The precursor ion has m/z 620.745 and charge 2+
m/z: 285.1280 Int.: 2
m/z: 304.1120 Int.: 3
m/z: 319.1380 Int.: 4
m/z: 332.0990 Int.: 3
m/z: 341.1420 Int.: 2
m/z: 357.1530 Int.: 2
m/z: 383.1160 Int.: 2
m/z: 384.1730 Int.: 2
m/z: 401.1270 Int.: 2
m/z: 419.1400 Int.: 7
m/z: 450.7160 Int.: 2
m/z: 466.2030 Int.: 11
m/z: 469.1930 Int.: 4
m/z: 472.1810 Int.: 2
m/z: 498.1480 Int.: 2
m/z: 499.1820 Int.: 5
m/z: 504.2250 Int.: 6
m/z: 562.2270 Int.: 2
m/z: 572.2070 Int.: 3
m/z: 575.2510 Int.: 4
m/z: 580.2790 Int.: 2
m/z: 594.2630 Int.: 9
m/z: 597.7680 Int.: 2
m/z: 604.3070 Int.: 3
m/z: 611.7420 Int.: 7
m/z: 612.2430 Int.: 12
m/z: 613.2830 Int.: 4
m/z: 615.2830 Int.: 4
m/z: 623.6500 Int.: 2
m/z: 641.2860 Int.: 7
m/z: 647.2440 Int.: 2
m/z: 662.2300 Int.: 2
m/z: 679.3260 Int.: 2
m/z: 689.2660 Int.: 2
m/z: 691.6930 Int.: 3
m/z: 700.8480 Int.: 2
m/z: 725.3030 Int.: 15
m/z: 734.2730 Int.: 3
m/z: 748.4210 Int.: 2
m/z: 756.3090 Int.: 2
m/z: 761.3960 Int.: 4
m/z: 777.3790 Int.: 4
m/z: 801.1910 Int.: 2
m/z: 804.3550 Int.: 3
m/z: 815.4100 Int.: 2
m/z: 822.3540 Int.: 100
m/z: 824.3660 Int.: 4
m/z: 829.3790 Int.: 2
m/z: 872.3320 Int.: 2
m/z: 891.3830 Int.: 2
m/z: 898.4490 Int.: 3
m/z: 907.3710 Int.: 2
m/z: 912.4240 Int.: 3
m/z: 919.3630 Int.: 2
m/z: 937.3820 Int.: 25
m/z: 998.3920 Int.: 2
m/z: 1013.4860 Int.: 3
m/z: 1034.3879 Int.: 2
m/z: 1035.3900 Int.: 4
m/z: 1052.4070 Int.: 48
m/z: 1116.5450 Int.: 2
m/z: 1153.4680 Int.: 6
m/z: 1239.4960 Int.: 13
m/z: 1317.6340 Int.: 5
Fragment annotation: 319.14: y2; 466.20: y3; 594.26: y4; 725.30: y5; 822.35: y6; 937.38: y7; 469.19: y7++; 1052.41: y8; 304.11: b3; 419.14: b4; 919.36: y7-H2O; 1034.39: y8-H2O; 1035.39: y8-NH3; 401.13: b4-H2O; 611.74: p-H2O++; 285.13: internal FH; 357.15: internal PMQ; 472.18: internal DPMQ; 504.23: internal PMQF; 641.29: internal PMQFH
Best hit: STDDPMQFHY (0.99)
Modified residues: none
Chemical formula: C54H73N13O19S
Calculated mass: 1239.4866 Da
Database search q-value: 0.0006
Protein's organism: Homo sapiens
Neutral mass: 1239.475 Da

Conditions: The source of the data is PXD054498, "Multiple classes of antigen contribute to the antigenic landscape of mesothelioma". The sample derives from Homo sapiens. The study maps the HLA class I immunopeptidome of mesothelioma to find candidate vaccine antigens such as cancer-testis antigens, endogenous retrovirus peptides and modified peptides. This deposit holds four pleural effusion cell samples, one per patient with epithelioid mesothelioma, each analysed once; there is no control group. Sample details: material: pleural effusion cells; clinical group: epithelioid malignant pleural mesothelioma; extract: HLA class I peptides (W6/32 immunoprecipitation). The peptides were not produced by a protease digestion step. Spectra from Bruker Daltonics timsTOF series.